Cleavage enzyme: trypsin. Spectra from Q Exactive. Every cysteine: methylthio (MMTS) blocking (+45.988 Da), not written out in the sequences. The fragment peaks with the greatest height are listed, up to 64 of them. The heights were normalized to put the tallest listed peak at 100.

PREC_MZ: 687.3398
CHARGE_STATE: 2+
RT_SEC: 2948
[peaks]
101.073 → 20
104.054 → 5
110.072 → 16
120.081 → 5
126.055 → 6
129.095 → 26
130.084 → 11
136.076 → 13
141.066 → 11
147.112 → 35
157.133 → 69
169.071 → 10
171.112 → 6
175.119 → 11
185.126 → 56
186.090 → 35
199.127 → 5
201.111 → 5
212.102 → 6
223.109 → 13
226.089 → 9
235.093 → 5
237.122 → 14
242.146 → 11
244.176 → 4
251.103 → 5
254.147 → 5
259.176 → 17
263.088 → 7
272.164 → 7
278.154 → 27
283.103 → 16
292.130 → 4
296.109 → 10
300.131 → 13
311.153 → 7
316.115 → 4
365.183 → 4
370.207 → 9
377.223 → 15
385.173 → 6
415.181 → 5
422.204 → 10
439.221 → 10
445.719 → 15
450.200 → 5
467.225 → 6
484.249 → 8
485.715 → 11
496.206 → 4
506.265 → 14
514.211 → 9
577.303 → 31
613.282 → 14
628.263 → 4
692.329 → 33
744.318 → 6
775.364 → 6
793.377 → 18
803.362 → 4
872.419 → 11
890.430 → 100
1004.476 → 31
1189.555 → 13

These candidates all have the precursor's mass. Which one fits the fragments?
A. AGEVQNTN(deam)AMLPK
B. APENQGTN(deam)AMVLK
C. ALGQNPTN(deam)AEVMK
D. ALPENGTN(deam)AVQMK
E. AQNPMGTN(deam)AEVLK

The answer is C, ALGQNPTN(deam)AEVMK.

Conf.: near certain, 99%
Explained peaks: 104.054 M immonium, 130.084 y1-NH3, 147.112 y1, 157.133 a2, 171.112 internal LG, 185.126 b2, 212.102 internal NP, 242.146 b3, 278.154 y2, 300.131 internal GQN, 316.115 internal N(deam)AE, 370.207 b4, 377.223 y3, 385.173 internal PTN(deam)A, 415.181 internal N(deam)AEV, 445.719 y8++, 467.225 b5-NH3, 484.249 b5, 506.265 y4, 514.211 internal PTN(deam)AE, 577.303 y5, 613.282 internal PTN(deam)AEV, 692.329 y6, 775.364 y7-H2O, 793.377 y7, 872.419 y8-H2O, 890.430 y8, 1004.476 y9, 1189.555 y11